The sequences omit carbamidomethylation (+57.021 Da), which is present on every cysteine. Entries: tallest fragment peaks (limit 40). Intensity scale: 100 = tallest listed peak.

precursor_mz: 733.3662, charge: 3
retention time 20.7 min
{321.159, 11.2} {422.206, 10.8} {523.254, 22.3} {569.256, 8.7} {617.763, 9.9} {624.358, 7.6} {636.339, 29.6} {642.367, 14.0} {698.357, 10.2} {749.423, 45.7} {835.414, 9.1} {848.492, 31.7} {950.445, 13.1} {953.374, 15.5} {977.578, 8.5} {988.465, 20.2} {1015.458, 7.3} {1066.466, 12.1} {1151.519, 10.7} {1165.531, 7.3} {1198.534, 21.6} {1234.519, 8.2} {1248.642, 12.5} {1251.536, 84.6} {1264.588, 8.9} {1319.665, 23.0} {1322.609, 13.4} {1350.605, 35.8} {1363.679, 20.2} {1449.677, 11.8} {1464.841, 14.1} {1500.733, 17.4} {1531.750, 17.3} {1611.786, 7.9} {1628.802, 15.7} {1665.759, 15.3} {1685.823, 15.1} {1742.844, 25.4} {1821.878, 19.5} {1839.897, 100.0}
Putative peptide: NMLPGGPPDYNTALDVPRDR (0.75)
Precursor neutral mass: 2197.077 Da
Peak annotations: 1839.897 y17, 1742.844 y16, 1319.665 y11, 1821.878 y17-H2O, 1531.750 y13, 1628.802 y14, 1685.823 y15, 642.367 y5, 1611.786 y14-NH3, 624.358 y5-H2O

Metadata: The sample material stems from Homo sapiens. Sample conditions: strain: FreeStyle 293-F; material: purified recombinant protein complex (EXT1-EXT2); genotype: co-expression of N-terminally truncated EXT1 and EXT2 (His-tagged, secreted); extract: in-gel trypsin digest. The protease used was trypsin. MS/MS acquired on Q Exactive.